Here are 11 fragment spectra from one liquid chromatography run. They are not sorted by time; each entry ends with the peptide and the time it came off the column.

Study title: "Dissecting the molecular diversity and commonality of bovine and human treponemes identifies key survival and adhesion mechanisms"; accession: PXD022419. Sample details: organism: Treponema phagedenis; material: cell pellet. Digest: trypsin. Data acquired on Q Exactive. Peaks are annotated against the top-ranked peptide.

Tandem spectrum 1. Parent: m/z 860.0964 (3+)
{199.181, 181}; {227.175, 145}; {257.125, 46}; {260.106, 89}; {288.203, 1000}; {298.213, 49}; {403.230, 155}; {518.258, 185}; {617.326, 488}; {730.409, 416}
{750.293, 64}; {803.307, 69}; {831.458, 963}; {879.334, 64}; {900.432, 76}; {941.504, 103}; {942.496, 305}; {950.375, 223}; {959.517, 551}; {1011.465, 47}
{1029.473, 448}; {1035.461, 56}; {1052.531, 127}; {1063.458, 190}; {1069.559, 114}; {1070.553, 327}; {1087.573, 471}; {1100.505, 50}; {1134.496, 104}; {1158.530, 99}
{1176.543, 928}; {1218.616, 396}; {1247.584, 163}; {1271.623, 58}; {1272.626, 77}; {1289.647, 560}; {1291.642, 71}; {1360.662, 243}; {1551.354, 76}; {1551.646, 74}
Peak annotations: 288.20 y(2), 403.23 y(3), 518.26 y(4), 617.33 y(5), 730.41 y(6), 831.46 y(7), 959.52 y(8), 1087.57 y(9), 1218.62 y(10), 227.18 b(2), 298.21 b(3), 900.43 b(8), 1029.47 b(9), 1176.54 b(10), 1360.66 b(12), 941.50 y(8)-H2O, 942.50 y(8)-NH3, 1069.56 y(9)-H2O, 1070.55 y(9)-NH3, 1272.63 y(11)-NH3, 1011.47 b(9)-H2O, 1158.53 b(10)-H2O, 1271.62 b(11)-H2O, 199.18 a(2), 1289.65 parent++, 257.13 int(QQ), 260.11 int(MQ)
Call: LLAEDKDDEFIAMQQTIVDDIR
Reliability: very high, 99%
RT: 71.8 min

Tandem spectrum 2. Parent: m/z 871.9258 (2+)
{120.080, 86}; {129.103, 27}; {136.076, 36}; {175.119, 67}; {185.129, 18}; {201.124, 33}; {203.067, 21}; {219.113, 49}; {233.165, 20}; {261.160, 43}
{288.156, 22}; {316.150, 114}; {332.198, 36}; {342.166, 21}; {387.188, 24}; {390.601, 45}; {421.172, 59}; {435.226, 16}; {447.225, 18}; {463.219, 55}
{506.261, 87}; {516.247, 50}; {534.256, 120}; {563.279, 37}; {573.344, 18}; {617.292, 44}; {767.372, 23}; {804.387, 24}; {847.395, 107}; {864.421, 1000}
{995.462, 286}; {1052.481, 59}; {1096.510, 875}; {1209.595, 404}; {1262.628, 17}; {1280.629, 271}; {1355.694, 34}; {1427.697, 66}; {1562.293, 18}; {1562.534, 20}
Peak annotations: 175.12 y(1), 506.26 y(4), 563.28 y(5), 767.37 y(7), 864.42 y(8), 995.46 y(9), 1096.51 y(10), 1209.60 y(11), 1280.63 y(12), 1427.70 y(13), 203.07 b(2), 316.15 b(3), 463.22 b(4), 534.26 b(5), 847.40 y(8)-NH3, 1262.63 y(12)-H2O, 516.25 b(5)-H2O, 288.16 a(3), 435.23 a(4), 185.13 int(AI), 219.11 int(FA), 233.17 int(IF-CO), 261.16 int(IF), 332.20 int(IFA), 447.23 int(DIFA), 120.08 F immonium
Call: SDIFAITMPGFGTTER
Reliability: very high, 99%
RT: 72.5 min

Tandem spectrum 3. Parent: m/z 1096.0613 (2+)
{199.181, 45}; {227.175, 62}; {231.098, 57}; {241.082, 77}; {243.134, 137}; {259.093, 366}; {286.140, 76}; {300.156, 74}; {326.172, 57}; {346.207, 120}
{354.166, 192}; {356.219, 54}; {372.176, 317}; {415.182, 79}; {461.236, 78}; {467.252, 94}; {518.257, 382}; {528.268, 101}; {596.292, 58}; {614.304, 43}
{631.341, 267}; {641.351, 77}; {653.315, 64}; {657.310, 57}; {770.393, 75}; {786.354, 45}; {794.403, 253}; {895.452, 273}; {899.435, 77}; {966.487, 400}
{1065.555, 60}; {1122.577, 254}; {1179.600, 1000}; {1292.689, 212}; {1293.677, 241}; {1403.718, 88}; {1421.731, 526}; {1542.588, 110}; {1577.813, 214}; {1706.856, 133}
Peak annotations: 346.21 y(3), 461.24 y(4), 518.26 y(5), 631.34 y(6), 794.40 y(7), 895.45 y(8), 966.49 y(9), 1065.56 y(10), 1122.58 y(11), 1179.60 y(12), 1292.69 y(13), 1421.73 y(14), 1577.81 y(16), 1706.86 y(17), 259.09 b(2), 372.18 b(3), 614.30 b(5), 770.39 b(7), 899.44 b(8), 1403.72 y(14)-H2O, 241.08 b(2)-H2O, 354.17 b(3)-H2O, 467.25 b(4)-H2O, 596.29 b(5)-H2O, 653.32 b(6)-H2O, 231.10 a(2), 199.18 int(LL-CO), 227.18 int(LL), 243.13 int(EL), 286.14 int(EGV), 300.16 int(LEG), 356.22 int(ELL), 415.18 int(EGVE)
Call: EELLEGVEIGGVATYLGDAQK
Reliability: very high, 99%
RT: 71.8 min

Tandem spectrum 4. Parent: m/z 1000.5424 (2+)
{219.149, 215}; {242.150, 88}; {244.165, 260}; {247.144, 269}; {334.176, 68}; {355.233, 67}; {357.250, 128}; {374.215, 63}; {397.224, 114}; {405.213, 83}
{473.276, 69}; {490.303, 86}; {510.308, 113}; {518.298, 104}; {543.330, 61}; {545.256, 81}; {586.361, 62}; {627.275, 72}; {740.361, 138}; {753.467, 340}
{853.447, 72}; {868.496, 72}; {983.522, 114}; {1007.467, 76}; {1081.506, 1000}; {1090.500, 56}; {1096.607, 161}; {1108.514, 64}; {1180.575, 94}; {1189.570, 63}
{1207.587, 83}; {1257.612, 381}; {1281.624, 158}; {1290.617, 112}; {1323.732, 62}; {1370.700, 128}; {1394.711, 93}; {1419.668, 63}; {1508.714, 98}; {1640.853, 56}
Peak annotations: 244.17 y(2), 357.25 y(3), 543.33 y(4), 753.47 y(6), 868.50 y(7), 983.52 y(8), 1096.61 y(9), 1323.73 y(11), 1640.85 y(14), 247.14 b(2), 219.15 a(2), 397.22 int(PLW), 510.31 int(PLWL)
Call: VFISTENLIDDPLWLPK
Reliability: very high, 99%
Another precursor seems to contribute: KTAEDYLGETVTEAVITVPAYFNDAQR/3 at m/z 1001.17, with 374.22 y(3), 545.26 b(5), 1007.47 b(9), 1081.51 y(9), 1108.51 b(10), 1180.58 y(10), 1207.59 b(11), 1281.62 y(11), 1394.71 y(12), 1508.71 b(14)
RT: 79.1 min

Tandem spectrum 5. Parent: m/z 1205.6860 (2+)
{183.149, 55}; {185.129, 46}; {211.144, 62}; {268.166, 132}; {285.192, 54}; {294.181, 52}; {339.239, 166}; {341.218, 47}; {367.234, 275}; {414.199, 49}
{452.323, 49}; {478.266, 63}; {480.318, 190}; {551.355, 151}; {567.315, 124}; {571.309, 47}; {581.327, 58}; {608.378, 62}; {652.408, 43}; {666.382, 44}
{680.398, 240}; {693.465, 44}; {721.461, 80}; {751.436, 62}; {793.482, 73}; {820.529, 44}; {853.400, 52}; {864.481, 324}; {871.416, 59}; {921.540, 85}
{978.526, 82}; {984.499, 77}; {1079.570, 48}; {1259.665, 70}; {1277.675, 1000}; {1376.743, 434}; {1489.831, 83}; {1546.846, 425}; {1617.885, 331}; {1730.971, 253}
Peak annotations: 294.18 y(2), 666.38 y(6), 864.48 y(8), 978.53 y(9), 1079.57 y(10), 1277.68 y(12), 1376.74 y(13), 1489.83 y(14), 1546.85 y(15), 1617.89 y(16), 1730.97 y(17), 185.13 b(2), 581.33 b(6), 680.40 b(7), 793.48 b(8), 921.54 b(10), 1259.67 y(12)-H2O, 183.15 int(PL-CO), 211.14 int(PL), 268.17 int(PLG), 341.22 int(GVIA), 367.23 int(PLGV), 414.20 int(PTTN), 480.32 int(PLGVI), 551.36 int(PLGVIA), 571.31 int(PTSTAI)
Call: IAEPLGVIAGIVPTTNPTSTAIFK
Reliability: very high, 99%
RT: 77.7 min

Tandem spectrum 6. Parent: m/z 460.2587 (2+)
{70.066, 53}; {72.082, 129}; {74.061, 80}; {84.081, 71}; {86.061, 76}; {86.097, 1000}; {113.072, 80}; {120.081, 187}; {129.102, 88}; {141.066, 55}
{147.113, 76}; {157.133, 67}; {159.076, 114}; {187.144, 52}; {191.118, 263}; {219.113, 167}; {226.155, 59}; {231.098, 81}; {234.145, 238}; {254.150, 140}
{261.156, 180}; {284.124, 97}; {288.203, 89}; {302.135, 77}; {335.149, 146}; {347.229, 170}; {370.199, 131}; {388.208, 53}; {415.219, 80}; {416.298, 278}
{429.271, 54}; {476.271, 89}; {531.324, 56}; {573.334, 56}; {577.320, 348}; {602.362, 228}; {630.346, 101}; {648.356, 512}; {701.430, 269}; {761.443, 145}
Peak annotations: 147.11 y(1), 234.15 y(2), 347.23 y(3), 476.27 y(4), 577.32 y(5), 648.36 y(6), 761.44 y(7), 159.08 b(2), 129.10 y(1)-H2O, 630.35 y(6)-H2O, 141.07 b(2)-H2O, 254.15 b(3)-H2O, 231.10 int(TE), 284.12 int(ATE-H2O), 302.14 int(ATE), 415.22 int(LATE), 74.06 T immonium, 84.08 K-NH3 immonium, 86.10 L/I immonium
Call: GTLATEISK
Reliability: very high, 99%
Another precursor seems to contribute: AFVADLRK/2 at m/z 460.27, with 219.11 b(2), 416.30 y(3), 531.32 y(4), 602.36 y(5), 701.43 y(6)
RT: 29.4 min

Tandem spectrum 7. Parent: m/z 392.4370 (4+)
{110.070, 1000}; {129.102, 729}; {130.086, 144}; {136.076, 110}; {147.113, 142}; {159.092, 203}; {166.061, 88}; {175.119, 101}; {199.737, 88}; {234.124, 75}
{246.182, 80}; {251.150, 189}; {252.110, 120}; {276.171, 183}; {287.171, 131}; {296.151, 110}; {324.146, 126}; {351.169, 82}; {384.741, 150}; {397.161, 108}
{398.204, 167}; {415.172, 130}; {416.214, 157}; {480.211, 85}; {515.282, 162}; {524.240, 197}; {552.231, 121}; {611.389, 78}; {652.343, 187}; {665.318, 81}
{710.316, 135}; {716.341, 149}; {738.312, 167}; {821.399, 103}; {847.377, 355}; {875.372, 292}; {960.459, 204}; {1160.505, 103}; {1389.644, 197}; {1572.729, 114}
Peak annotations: 147.11 y(1), 351.17 y(3), 480.21 y(4), 716.34 y(6), 251.15 b(2), 665.32 b(5), 129.10 y(1)-H2O, 130.09 y(1)-NH3, 287.17 y(3)-CH4SO, 416.21 y(4)-CH4SO, 515.28 y(5)-CH4SO, 652.34 y(6)-CH4SO, 1389.64 y(11)-CH4SO, 415.17 int(HNY), 552.23 int(HNYH), 110.07 H immonium, 136.08 Y immonium, 159.09 W immonium
Call: LHNYHWHVEGM(+15.99)K
Reliability: very high, 99%
RT: 24.6 min

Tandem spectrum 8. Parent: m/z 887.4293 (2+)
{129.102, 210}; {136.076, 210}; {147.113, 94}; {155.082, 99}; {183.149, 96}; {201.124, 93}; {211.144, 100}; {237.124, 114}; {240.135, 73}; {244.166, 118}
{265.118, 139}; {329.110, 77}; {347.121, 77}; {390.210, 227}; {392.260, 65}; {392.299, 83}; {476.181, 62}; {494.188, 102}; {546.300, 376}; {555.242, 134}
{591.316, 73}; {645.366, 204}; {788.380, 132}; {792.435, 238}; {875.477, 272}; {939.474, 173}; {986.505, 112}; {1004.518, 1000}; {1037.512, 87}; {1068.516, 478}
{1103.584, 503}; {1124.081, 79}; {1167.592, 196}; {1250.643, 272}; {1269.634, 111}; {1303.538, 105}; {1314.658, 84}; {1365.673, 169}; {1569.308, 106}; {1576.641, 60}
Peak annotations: 390.21 y(4), 546.30 y(6), 645.37 y(7), 792.44 y(8), 939.47 y(9), 1068.52 y(10), 1167.59 y(11), 1314.66 y(12), 201.12 b(2), 875.48 y(9)-CH4SO, 1004.52 y(10)-CH4SO, 1103.58 y(11)-CH4SO, 1365.67 y(13)-CH4SO, 240.14 b(3)-H2O, 347.12 int(SGSD)
Call: ISGSDFVEM(+15.99)FVGVGASR
Reliability: very high, 99%
RT: 70.2 min

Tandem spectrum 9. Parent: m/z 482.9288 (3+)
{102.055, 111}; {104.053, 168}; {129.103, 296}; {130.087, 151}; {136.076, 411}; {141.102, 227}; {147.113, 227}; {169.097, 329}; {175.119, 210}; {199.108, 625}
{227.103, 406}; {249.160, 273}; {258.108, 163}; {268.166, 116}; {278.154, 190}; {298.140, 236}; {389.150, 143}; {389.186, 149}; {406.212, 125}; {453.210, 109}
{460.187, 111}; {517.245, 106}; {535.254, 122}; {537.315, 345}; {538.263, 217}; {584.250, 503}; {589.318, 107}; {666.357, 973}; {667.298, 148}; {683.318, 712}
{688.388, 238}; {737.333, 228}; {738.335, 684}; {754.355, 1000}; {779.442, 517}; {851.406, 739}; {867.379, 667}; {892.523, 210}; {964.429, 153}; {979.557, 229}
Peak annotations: 147.11 y(1), 537.32 y(4), 666.36 y(5), 779.44 y(6), 892.52 y(7), 979.56 y(8), 129.10 y(1)-H2O, 130.09 y(1)-NH3, 102.06 E immonium
Call: NPANASLIESFRK
Reliability: very high, 99%
RT: 40.7 min

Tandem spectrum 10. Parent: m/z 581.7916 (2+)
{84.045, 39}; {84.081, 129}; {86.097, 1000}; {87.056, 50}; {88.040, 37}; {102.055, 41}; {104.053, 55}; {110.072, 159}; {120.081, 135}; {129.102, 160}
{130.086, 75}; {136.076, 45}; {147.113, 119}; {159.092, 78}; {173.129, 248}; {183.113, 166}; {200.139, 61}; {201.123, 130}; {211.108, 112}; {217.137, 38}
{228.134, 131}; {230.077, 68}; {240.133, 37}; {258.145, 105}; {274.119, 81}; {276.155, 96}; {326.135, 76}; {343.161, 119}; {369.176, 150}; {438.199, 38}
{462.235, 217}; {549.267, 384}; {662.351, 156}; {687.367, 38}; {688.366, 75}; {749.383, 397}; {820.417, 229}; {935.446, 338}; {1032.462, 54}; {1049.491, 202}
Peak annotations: 147.11 y(1), 276.16 y(2), 462.24 y(3), 549.27 y(4), 662.35 y(5), 749.38 y(6), 820.42 y(7), 935.45 y(8), 1049.49 y(9), 228.13 b(2), 343.16 b(3), 129.10 y(1)-H2O, 130.09 y(1)-NH3, 258.15 y(2)-H2O, 1032.46 y(9)-NH3, 211.11 b(2)-NH3, 326.14 b(3)-NH3, 200.14 a(2), 173.13 int(SL-CO), 183.11 int(SL-H2O), 201.12 int(SL), 230.08 int(ND), 274.12 int(SW), 84.05 E-H2O immonium, 84.08 K-NH3 immonium, 86.10 L/I immonium, 87.06 N immonium, 88.04 D immonium, 102.06 E immonium, 159.09 W immonium
Call: LNDASLSWEK
Reliability: very high, 99%
RT: 42.2 min

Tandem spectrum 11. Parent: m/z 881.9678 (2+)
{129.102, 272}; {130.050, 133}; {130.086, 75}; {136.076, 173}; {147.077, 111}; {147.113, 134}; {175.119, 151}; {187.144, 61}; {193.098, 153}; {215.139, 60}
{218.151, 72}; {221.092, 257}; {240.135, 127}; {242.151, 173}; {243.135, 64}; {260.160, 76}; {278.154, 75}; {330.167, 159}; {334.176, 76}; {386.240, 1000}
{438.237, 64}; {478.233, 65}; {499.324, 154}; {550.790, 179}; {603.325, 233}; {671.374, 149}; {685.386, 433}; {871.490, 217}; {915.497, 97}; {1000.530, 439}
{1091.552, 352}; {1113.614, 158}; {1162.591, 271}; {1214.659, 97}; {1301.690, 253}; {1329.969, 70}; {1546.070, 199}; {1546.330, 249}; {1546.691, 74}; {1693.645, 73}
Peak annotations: 147.11 y(1), 218.15 y(2), 386.24 y(4), 499.32 y(5), 685.39 y(7), 871.49 y(9), 1000.53 y(10), 1113.61 y(11), 1214.66 y(12), 1301.69 y(13), 221.09 b(2), 334.18 b(3), 129.10 y(1)-H2O, 130.09 y(1)-NH3, 193.10 a(2), 187.14 int(TI-CO), 215.14 int(TI), 240.14 int(PAA), 242.15 int(IQ), 243.14 int(IE), 330.17 int(IES), 136.08 Y immonium
Call: GYIQSTIESVGELPAAK
Reliability: very high, 99%
Another precursor seems to contribute: KGSDLVAPFNAALAEMK/2 at m/z 881.47, with 278.15 y(2), 478.23 y(4), 671.37 b(7), 915.50 b(9), 1091.55 y(10), 1162.59 y(11)
RT: 60.0 min